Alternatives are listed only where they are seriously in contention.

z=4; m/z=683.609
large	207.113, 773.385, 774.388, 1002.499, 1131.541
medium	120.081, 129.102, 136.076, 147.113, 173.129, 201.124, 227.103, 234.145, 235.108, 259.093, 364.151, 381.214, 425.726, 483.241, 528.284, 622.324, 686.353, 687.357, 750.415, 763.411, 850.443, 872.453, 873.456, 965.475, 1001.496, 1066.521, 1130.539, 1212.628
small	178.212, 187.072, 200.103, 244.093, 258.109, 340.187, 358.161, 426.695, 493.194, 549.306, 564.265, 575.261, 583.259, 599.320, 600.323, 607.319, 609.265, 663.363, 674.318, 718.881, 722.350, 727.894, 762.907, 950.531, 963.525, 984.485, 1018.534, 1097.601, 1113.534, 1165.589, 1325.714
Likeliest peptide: none found
Neutral mass: 2730.407 Da

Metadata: This one is from Borreliella burgdorferi. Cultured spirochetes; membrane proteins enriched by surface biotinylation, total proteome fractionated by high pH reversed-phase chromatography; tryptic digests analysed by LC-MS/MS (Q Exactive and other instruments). Experimental condition: run type: fraction series; strain: B31-5A4; extract: total proteome, high pH reversed-phase fractionation; fraction: fraction 4.